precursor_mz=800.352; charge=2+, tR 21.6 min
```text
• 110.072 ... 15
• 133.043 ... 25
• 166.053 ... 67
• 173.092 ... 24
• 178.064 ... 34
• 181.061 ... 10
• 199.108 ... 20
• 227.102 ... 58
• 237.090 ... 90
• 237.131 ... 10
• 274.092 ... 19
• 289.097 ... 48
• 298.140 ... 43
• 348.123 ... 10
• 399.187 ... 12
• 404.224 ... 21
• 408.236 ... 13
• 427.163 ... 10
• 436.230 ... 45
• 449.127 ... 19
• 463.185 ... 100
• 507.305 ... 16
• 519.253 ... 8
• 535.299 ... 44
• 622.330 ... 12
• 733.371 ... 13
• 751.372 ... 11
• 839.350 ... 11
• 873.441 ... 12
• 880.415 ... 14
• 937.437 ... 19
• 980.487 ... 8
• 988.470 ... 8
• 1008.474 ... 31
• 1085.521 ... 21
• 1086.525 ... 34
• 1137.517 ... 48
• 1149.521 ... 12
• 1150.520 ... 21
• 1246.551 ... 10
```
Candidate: AQVHVSEEGAEPEAM(ox)
Conf.: almost certain
Lower-ranked matches: nothing close
PTMs: oxidation on M15 | Formula: C65H102N18O27S | Intensity explained: 66% | Bond coverage: 10 of 14 | Protein match: Gelsolin (GSN, A0A8I3P0N3) | Organism: Canis lupus | Peptide ends: one end was not made by the enzyme | Order not fixed by the main ion series: A1-H4, P12-E13
Peak labels: 166.053 -> y1 | 237.090 -> y2 | 463.185 -> y4 | 436.230 -> b4 | 535.299 -> b5 | 622.330 -> b6 | 751.372 -> b7 | 880.415 -> b8 | 937.437 -> b9 | 1008.474 -> b10 | 1137.517 -> b11 | 173.092 -> y2-CH4SO | 348.123 -> y3-H2O | 399.187 -> y4-CH4SO | 408.236 -> a4 | 507.305 -> a5 | 199.108 -> int. EP-CO | 227.102 -> int. EP | 298.140 -> int. AEP | 110.072 -> H immonium

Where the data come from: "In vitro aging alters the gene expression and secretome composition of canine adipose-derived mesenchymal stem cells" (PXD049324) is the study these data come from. Organism of origin: Canis lupus familiaris. The sample: strain: adipose-derived mesenchymal stem cells; material: secretome (conditioned culture medium); health: healthy donor; medium: serum-free DMEM low glucose, 48 h; extract: TCA/deoxycholate protein precipitation, trypsin digest. Proteins were proteolysed with trypsin. Data were collected on Q Exactive Plus.